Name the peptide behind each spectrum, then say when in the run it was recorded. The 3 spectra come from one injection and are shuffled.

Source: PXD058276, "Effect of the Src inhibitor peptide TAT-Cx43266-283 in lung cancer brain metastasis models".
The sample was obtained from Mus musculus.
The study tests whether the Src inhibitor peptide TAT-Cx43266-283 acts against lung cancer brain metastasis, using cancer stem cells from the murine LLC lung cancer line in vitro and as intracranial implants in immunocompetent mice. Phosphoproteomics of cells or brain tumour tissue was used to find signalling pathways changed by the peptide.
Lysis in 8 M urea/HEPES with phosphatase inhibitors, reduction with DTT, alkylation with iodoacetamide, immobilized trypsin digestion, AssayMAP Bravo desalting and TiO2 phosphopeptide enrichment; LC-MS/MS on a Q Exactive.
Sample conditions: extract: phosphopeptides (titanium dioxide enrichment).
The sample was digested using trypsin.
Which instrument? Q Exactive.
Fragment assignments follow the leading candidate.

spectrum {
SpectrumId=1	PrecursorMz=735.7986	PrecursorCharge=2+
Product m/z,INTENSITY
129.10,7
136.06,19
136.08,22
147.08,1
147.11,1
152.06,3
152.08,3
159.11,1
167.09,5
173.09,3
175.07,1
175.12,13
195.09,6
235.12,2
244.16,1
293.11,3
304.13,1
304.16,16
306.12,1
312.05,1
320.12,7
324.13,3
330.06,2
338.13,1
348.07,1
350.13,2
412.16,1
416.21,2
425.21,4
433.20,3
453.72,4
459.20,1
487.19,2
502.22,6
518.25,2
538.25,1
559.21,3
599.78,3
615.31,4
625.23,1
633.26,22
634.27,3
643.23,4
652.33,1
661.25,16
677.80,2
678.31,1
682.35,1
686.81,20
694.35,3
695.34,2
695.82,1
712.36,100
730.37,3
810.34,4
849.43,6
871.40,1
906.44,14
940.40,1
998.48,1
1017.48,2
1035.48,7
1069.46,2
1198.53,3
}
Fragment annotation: 136.08 -> imm Y | 147.08 -> a2 | 167.09 -> internal-GH-CO | 175.07 -> b2 | 175.12 -> y1 | 195.09 -> internal-GH | 235.12 -> internal-HP | 293.11 -> internal-YE | 304.16 -> y2 | 306.12 -> internal-EGH-H2O | 320.12 -> b3-H2O | 324.13 -> internal-EGH | 338.13 -> b3 | 350.13 -> internal-YEG | 425.21 -> y7-H3PO4 2+ | 433.20 -> y3 | 453.72 -> y8-H3PO4 2+ | 487.19 -> internal-YEGH | 502.22 -> y4-H3PO4 | 518.25 -> y9-H3PO4 2+ | 599.78 -> y10-H3PO4 2+ | 615.31 -> y5-H3PO4 | 633.26 -> a6 | 661.25 -> b6 | 686.81 -> p-H3PO4 2+ | 712.36 -> y6-H3PO4 | 810.34 -> y6 | 849.43 -> y7-H3PO4 | 871.40 -> b8 | 906.44 -> y8-H3PO4 | 1035.48 -> y9-H3PO4 | 1069.46 -> b10-H3PO4
Plausible peptides: {"SSYEGHPLS[Phospho]EER": "99%"}
Eluted at 31.4 min

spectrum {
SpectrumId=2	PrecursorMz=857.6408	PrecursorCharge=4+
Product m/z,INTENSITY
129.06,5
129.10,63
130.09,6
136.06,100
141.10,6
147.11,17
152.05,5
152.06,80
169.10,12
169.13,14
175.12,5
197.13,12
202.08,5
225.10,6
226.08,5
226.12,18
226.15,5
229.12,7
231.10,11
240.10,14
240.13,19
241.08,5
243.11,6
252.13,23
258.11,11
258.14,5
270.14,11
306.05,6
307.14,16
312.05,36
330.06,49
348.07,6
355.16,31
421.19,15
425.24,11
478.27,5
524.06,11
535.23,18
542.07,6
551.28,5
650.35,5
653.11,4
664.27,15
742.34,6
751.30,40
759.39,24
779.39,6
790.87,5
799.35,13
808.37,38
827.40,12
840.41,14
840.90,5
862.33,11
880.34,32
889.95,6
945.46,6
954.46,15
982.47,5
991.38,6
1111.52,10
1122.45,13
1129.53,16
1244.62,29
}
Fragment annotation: 129.10 -> y1-H2O | 130.09 -> y1-NH3 | 147.11 -> y1 | 240.10 -> b2-H2O | 241.08 -> b2-NH3 | 252.13 -> internal-PAT-H2O | 258.11 -> b2 | 270.14 -> internal-PAT | 307.14 -> y2 | 355.16 -> internal-EPQ | 421.19 -> y3 | 425.24 -> internal-EPVV | 535.23 -> y4 | 650.35 -> internal-PQEPVV | 664.27 -> y5 | 742.34 -> b12 2+ | 751.30 -> y6 | 790.87 -> b13 2+ | 840.41 -> b14 2+ | 862.33 -> y7-H2O | 880.34 -> y7 | 889.95 -> b15 2+ | 945.46 -> b16-H2O 2+ | 954.46 -> b16 2+ | 991.38 -> y8-NH3 | 1111.52 -> b9-H2O | 1122.45 -> y9 | 1129.53 -> b9
Plausible peptides: {"EQEKEEKVEPQEPVVEPATENQESENNC[Carbamidomethyl]K": "99%"}
Eluted at 33.7 min

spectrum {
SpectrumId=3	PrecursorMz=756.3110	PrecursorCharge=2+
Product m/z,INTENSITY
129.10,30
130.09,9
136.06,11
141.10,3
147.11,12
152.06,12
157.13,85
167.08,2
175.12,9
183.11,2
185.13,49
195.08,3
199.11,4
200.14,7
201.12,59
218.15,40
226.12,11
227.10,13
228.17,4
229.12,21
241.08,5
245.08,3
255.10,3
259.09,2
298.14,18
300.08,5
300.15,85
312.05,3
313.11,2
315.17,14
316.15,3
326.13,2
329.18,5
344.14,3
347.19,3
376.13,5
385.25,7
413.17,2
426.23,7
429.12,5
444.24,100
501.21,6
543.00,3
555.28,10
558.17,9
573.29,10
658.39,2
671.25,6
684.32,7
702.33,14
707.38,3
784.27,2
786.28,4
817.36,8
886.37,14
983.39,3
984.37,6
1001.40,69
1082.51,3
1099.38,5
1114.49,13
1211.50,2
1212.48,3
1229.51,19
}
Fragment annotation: 129.10 -> y1-H2O | 130.09 -> y1-NH3 | 147.11 -> y1 | 157.13 -> a2 | 185.13 -> b2 | 199.11 -> internal-EP-CO | 200.14 -> y2-H2O | 201.12 -> y2-NH3 | 218.15 -> y2 | 227.10 -> internal-EP | 229.12 -> internal-LD | 241.08 -> internal-EE-H2O | 245.08 -> internal-DE | 259.09 -> internal-EE | 298.14 -> internal-PEA | 300.15 -> b3 | 329.18 -> y3-H2O | 344.14 -> internal-DID | 347.19 -> y3 | 426.23 -> y4-H2O | 444.24 -> y4 | 501.21 -> y9-H3PO4 2+ | 555.28 -> y5-H2O | 573.29 -> y5 | 684.32 -> y6-H2O | 702.33 -> y6 | 817.36 -> y7 | 886.37 -> y8-H3PO4 | 1001.40 -> y9-H3PO4 | 1099.38 -> y9 | 1114.49 -> y10-H3PO4 | 1229.51 -> y11-H3PO4
Plausible peptides: {"ALDIDS[Phospho]DEEPEAK": "99%"}
Eluted at 44.5 min